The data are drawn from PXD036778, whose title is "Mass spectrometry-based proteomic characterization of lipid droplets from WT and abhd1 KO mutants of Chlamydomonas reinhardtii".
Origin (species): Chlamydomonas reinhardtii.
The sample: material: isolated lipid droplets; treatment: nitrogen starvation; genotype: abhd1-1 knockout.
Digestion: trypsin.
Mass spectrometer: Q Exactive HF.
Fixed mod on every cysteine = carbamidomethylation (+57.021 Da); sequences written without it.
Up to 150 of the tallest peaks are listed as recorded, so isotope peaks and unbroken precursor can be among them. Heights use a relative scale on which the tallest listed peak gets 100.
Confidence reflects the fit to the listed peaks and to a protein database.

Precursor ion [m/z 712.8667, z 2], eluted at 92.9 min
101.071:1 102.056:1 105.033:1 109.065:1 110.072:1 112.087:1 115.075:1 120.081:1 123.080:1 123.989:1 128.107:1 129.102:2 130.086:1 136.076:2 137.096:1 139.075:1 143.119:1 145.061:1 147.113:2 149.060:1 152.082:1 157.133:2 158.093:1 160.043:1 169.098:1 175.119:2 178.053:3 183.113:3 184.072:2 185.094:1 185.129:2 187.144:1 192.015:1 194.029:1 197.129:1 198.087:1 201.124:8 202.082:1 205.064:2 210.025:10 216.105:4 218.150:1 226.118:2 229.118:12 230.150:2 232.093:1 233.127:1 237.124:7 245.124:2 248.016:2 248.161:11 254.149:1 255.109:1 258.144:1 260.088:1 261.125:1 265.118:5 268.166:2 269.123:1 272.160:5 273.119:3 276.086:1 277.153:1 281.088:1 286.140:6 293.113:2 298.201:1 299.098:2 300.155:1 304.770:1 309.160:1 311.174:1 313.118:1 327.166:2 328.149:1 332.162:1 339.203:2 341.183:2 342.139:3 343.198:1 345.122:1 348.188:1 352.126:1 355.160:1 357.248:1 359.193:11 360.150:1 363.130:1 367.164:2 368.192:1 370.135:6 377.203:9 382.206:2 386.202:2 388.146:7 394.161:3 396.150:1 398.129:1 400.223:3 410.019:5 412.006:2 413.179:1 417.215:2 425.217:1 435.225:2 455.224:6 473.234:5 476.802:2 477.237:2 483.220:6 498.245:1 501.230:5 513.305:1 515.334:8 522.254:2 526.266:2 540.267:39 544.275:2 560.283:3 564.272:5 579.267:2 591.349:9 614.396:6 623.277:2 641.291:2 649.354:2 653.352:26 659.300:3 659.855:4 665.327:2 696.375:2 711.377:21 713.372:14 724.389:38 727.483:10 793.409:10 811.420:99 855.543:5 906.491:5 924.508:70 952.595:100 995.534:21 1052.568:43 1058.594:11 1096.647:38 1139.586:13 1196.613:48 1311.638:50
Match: LDGSGALSALYETK (secure, 99%)
Mods: none
Elemental formula: C62H101N15O23
Monoisotopic mass: 1423.7195 Da
Mass error: -0.4 ppm
Bonds covered: 13 of 13
From protein: Uncharacterized protein (CHLRE_05g241950v5, A8I528)
Residues: 232-245
Organism: Chlamydomonas reinhardtii
Measured neutral mass: 1423.719 Da
Identified fragments: 102.056 = Imm-E, 129.102 = y1-H2O+, 130.086 = y1-NH3+, 136.076 = Imm-Y, 145.061 = int(GS), 147.113 = y1+, 157.133 = int(AL-CO), 184.072 = int(GSG-H2O), 185.129 = int(AL), 201.124 = a2+, 202.082 = int(GSG), 229.118 = b2+, 230.150 = y2-H2O+, 248.161 = y2+, 254.149 = int(ALS-H2O), 258.144 = a3+, 260.088 = int(DGS), 265.118 = int(YE-CO), 272.160 = int(ALS), 273.119 = int(GSGA), 277.153 = int(LY), 286.140 = b3+, 293.113 = int(YE), 343.198 = int(ALSA), 355.160 = b4-H2O+, 359.193 = y3-H2O+, 377.203 = y3+, 394.161 = int(YET), 435.225 = int(SALY), 473.234 = a6+, 477.237 = int(ALYE), 483.220 = b6-H2O+, 501.230 = b6+, 522.254 = y4-H2O+, 540.267 = y4+, 653.352 = y5+, 724.389 = y6+, 793.409 = y7-H2O+, 811.420 = y7+, 906.491 = y8-H2O+, 924.508 = y8+, 995.534 = y9+, 1052.568 = y10+, 1139.586 = y11+, 1196.613 = y12+, 1311.638 = y13+